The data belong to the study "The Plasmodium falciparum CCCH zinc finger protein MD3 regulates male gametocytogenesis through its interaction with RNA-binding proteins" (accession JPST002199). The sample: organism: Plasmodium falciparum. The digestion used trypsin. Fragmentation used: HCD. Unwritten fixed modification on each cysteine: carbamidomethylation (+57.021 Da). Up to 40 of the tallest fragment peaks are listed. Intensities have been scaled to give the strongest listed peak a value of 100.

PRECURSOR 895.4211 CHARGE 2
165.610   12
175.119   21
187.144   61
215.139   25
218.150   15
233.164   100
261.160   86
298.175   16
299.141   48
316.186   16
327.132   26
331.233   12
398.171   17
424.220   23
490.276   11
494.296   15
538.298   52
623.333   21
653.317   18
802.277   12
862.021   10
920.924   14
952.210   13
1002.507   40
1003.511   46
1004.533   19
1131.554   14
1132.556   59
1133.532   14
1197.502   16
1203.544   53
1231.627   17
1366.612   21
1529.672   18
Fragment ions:
218.150,y_2 +AK
331.233,y_3 +L
494.296,y_4 +Y
623.333,y_5 +E
1203.544,y_11
1366.612,y_12 +Y
1529.672,y_13 +Y
261.160,b_2 +FI
424.220,b_3 +Y
233.164,a_2
398.171,int. YYA
Best candidate: FIYYASGDSYEYLAK (99%)
Mods: none | Elemental formula: C86H116N16O26 | Theoretical neutral mass: 1788.8247 Da | Mass error: +1.7 ppm | Share of listed intensity explained: 40% | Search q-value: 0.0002